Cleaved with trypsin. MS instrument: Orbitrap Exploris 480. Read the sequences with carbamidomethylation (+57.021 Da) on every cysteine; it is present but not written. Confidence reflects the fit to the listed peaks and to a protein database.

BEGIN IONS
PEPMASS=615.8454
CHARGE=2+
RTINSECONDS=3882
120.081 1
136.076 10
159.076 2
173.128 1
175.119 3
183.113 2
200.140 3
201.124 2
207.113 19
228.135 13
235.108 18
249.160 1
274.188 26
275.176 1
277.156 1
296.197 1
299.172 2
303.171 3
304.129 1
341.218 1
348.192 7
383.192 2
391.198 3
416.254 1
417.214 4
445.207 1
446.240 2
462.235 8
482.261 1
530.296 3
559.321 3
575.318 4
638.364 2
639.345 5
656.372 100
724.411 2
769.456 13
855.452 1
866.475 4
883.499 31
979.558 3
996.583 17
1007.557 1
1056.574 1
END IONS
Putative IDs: {"AYLNIPLGDVR": 0.99}
Share of listed intensity explained: 91%; Bonds covered: 8 of 10; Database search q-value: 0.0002; Residues whose order the peaks leave open: A1-Y2, G8-D9
Matched peaks:
136.076: imm(Y)
175.119: y1
200.140: LN-CO internal
207.113: a2
228.135: LN internal
235.108: b2
249.160: YL-CO internal
274.188: y2
277.156: YL internal
341.218: LNI internal
348.192: b3
383.192: PLGD internal
391.198: YLN internal
445.207: b4-NH3
446.240: y4
462.235: b4
482.261: PLGDV internal
559.321: y5
575.318: b5
638.364: y6-H2O
639.345: y6-NH3
656.372: y6
769.456: y7
866.475: y8-NH3
883.499: y8
979.558: y9-NH3
996.583: y9
1056.574: b10